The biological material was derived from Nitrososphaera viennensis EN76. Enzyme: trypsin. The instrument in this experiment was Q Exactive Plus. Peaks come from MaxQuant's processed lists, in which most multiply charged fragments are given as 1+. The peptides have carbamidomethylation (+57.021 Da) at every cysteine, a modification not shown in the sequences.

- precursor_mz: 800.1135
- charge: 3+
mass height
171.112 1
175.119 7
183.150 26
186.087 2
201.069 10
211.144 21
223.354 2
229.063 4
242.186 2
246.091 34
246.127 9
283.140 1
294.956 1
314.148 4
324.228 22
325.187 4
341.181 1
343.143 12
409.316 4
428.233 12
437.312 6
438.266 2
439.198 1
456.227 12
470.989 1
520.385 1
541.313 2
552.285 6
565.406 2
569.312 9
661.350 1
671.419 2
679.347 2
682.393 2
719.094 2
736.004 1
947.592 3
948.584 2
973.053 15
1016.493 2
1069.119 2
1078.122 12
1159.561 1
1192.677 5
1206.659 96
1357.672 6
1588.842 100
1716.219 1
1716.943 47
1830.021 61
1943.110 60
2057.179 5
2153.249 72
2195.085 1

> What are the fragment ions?
175.119 y1 | 671.419 y6 | 1206.659 y10 | 661.350 y11(2+) | 1588.842 y14 | 1716.943 y15 | 1830.021 y16 | 1943.110 y17 | 2153.249 y19 | 246.091 b2 | 343.143 b3 | 456.227 b4 | 569.312 b5 | 682.393 b6 | 1192.677 b11 | 229.063 b2-NH3 | 439.198 b4-NH3 | 552.285 b5-NH3 | 428.233 a4 | 541.313 a5 | 171.112 int(LG) | 183.150 int(PI-CO) | 211.144 int(PI) | 242.186 int(LK) | 324.228 int(PIL) | 325.187 int(NPI) | 437.312 int(PILL) | 565.406 int(PILLK)

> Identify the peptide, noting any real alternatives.
MNPILLKPLGDYRSEVIINGR (0.99)

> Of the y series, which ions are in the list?
y1, y6, y10, y11, y14, y15, y16, y17 and y19.